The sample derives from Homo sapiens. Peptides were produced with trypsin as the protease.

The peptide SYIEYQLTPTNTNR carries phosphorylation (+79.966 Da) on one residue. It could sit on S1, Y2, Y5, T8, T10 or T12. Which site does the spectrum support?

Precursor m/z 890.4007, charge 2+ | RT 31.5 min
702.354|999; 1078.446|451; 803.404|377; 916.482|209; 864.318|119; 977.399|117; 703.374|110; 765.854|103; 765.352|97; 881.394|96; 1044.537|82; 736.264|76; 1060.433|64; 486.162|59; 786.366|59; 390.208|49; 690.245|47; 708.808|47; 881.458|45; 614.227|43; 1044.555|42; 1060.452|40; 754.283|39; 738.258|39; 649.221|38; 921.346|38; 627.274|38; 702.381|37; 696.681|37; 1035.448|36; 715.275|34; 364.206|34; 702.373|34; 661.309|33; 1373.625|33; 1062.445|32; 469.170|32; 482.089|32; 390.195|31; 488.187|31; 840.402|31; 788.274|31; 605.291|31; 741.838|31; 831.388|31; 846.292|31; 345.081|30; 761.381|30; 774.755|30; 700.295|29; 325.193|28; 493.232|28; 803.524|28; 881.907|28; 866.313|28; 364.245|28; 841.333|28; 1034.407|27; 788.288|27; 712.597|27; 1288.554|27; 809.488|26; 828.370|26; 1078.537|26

The site is Y5: SYIEY[Phospho]QLTPTNTNR. Looking at b4 at 493.232, y11^2 at 708.808 and y12^2 at 765.352, the match is with Y5, not with Y2. A modification at Y5 accounts for y7 at 803.404, b6 at 864.318 and y8 at 916.482, whereas one at T8 does not. What is seen for b4 at 493.232, y11^2 at 708.808 and y12^2 at 765.352 fits Y5 and does not fit S1.

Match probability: 0.99
Fragment annotation:
  702.354 y6
  1078.446 b8
  803.404 y7
  916.482 y8
  864.318 b6
  977.399 b7
  765.854 y12^2+i
  765.352 y12^2
  881.394 parent-H2O^2
  1044.537 y9
  736.264 b5
  1060.433 b8-H2O
  486.162 internal-IEY[Phospho]
  786.366 y7-NH3
  390.208 y3
  708.808 y11^2
  649.221 internal-YIEY[Phospho]
  605.291 y5
  846.292 b6-H2O
  700.295 y11-NH3^2
  493.232 b4